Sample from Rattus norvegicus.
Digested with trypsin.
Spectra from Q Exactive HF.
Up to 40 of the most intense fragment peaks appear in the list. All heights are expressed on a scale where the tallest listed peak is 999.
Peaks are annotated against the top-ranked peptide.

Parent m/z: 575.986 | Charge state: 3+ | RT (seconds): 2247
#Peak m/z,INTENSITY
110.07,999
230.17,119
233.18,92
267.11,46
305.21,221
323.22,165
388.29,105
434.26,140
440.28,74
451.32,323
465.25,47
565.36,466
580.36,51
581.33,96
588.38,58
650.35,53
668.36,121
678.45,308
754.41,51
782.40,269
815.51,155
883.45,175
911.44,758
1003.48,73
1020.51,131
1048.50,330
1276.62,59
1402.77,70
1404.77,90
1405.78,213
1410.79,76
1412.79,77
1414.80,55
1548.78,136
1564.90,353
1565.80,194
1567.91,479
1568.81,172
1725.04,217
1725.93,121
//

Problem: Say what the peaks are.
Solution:
- y(1) +K(tmtpro), 451.32
- y(2) +N, 565.36
- y(3) +L, 678.45
- y(4) +H, 815.51
- b(1) +(tmtpro)-E, 434.26
- b(2) +F, 581.33
- b(3) +S, 668.36
- b(4) +N, 782.40
- b(5) +E, 911.44
- b(6) +H, 1048.50
- b(3)-H2O, 650.35
- a(4), 754.41
- a(5), 883.45
- a(6), 1020.51
- p, 1725.93
- EH internal, 267.11
- imm. H, 110.07
- tag ion, 305.21

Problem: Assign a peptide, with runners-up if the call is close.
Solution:
#1 (tmtpro)-EFSNEHLNK(tmtpro) (0.99)

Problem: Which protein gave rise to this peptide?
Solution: Calmodulin-regulated spectrin-associated protein 1 (Camsap1, D3Z8E6), residues 310 to 318.

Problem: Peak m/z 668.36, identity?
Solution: Ion: b(3). m/z: 668.36. Corresponds to the first 3 residues (EFS), charge 1+.

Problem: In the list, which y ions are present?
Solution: y1, y2, y3 and y4.

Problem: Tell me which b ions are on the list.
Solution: b1, b2, b3, b4, b5 and b6.